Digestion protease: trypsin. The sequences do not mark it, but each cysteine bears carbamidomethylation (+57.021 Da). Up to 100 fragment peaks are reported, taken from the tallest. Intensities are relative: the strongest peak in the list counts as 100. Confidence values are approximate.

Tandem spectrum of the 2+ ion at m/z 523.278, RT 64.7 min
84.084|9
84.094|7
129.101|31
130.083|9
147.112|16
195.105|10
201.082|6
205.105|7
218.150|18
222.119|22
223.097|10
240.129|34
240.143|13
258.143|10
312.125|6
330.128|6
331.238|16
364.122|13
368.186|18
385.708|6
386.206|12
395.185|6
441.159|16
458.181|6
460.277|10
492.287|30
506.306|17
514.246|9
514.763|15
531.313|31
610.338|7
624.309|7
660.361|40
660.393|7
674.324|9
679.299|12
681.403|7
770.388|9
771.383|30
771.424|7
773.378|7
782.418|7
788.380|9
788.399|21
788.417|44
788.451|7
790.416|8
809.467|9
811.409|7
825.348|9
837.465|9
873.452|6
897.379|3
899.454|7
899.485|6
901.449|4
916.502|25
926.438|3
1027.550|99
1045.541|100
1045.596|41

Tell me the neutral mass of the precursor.
In daltons, 1044.541, from (m/z − 1.00728) × 2.

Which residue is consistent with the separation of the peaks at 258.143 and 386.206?
The difference is 128.063, which corresponds to glutamine (Q), residue mass 128.059.

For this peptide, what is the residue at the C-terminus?
K = lysine.

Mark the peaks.
147.11 y1; 218.15 y2; 331.24 y3; 460.28 y4; 531.31 y5; 660.36 y6; 788.42 y7; 916.50 y8; 258.14 b2; 386.21 b3; 899.45 b8; 129.10 y1-H2O; 771.38 y7-NH3; 385.71 y7-H2O²⁺; 899.49 y8-NH3; 368.19 b3-H2O; 514.76 p-NH3²⁺; 330.13 int EAE

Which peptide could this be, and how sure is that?
EKQEAELAK
ID confidence: 99%
Not ruled out: none in contention

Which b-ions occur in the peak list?
b2, b3 and b8.

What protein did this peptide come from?
Cag pathogenicity island protein (HP0521, Q75X66, Helicobacter pylori), residues 427 to 435; the same sequence is also encoded elsewhere (other genes: 19).